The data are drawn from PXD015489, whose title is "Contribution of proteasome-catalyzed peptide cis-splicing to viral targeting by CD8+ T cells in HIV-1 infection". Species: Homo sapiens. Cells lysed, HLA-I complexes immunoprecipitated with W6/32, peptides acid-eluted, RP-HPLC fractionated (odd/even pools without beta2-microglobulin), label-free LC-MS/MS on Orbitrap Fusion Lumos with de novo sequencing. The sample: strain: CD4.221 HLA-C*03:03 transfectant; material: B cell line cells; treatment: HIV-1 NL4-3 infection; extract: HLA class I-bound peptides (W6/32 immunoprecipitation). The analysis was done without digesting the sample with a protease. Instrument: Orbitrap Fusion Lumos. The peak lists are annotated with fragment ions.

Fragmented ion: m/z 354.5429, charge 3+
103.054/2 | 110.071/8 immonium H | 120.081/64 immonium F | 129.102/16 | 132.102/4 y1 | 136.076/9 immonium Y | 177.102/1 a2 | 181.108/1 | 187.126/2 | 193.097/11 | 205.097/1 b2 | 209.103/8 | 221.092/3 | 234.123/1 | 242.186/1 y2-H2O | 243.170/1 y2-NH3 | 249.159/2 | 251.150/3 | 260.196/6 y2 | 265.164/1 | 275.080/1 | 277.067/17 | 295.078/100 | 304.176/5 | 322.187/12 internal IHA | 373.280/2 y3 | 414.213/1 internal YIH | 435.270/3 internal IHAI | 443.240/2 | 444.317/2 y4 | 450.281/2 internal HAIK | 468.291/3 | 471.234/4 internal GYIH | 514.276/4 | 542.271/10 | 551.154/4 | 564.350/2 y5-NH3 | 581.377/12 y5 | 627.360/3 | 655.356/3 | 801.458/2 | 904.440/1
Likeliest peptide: FGYIHAIKL (prob. 99%)
Theoretical neutral mass: 1060.6070 Da | Precursor mass error: -0.1 ppm | Share of listed intensity explained: 39% | Protein match: AP-4 complex subunit epsilon-1 (AP4E1, Q9UPM8) | Residues: 96-104 | Observed mass: 1060.607 Da | Order taken from the database: F1-G2, Y3-I4